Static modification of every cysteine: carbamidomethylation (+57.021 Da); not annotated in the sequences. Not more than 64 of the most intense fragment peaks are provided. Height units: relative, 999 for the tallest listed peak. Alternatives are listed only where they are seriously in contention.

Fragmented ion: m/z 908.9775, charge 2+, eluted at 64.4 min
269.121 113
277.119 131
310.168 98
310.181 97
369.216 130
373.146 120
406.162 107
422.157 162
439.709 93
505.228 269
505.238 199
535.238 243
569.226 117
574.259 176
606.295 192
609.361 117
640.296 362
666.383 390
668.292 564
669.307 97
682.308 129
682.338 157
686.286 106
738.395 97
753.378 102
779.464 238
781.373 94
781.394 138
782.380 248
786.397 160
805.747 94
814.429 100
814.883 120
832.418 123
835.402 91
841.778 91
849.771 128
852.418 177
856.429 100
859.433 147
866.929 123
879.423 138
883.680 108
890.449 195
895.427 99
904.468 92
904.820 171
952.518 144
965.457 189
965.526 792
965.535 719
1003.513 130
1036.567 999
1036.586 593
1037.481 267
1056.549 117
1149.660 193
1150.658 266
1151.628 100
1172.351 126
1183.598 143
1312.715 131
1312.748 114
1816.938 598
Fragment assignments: 310.181 [y2], 609.361 [y5], 666.383 [y6], 779.464 [y7], 965.526 [y9], 1036.567 [y10], 1149.660 [y11], 1312.715 [y12], 859.433 [y15++], 505.228 [b4], 668.292 [b5], 781.373 [b6], 852.418 [b7], 640.296 [a5], 753.378 [a6], 1816.938 [precursor], 406.162 [internal FEE], 422.157 [internal EEY], 535.238 [internal EEYL], 569.226 [internal FEEY], 1150.658 [y11 M+1]
Peptide call: VFEEYLAGELGSLVYK
Probability correct: 0.99
Competing matches: none close
PTMs: none; Precursor mass error: +6.0 ppm; Backbone bonds with an ion: 9 of 15; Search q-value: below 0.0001; Observed mass: 1815.940 Da

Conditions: The sample was taken from Chryseobacterium nematophagum. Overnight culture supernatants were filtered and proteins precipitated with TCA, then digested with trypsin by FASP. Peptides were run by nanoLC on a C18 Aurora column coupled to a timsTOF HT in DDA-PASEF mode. Recorded for this sample: material: culture supernatant (secreted proteins); genotype: wild type; time: overnight culture; extract: TCA precipitation. Digestion enzyme: trypsin. Instrument for these spectra: timsTOF HT.